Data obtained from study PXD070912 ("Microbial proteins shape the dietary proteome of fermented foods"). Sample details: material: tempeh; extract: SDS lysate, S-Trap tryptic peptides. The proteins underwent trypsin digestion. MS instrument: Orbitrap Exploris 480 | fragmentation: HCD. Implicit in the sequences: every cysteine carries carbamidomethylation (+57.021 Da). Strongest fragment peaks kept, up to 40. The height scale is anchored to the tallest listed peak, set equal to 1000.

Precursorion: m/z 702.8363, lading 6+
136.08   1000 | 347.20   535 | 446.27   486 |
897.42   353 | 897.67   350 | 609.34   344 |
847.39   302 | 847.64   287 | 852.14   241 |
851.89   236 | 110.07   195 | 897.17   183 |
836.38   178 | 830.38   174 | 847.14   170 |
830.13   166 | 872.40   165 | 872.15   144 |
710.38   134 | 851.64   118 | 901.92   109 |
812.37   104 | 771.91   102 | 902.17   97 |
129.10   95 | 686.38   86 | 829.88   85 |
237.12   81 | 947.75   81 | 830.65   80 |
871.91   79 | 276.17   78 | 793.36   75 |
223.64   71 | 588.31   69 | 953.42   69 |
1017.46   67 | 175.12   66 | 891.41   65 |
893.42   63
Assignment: HYDDQGRKVDEYGNVEKQTDEYGNPVHAASVTYVATR - highly likely
PTMs: none
Calculated monoisotopic mass: 4210.9580 Da
Mass error: +3.8 ppm
Explained intensity: 49%
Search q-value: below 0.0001
Neutral mass: 4210.974 Da
Residues the ladder does not order: H1-E16, Q18-D20, G23-N24, P25-V26, H27-V31
Explained peaks:
| m/z | ion |
|---|---|
| 136.08 | imm. Y |
| 347.20 | y3 |
| 446.27 | y4 |
| 609.34 | y5 |
| 110.07 | imm. H |
| 836.38 | b21(3+) |
| 710.38 | y6 |
| 771.91 | y15(2+) |
| 686.38 | y13(2+) |
| 947.75 | b24(3+) |
| 276.17 | y2 |
| 793.36 | b20(3+) |
| 223.64 | y4(2+) |
| 588.31 | y11(2+) |
| 953.42 | b16(2+) |
| 1017.46 | b17(2+) |
| 175.12 | y1 |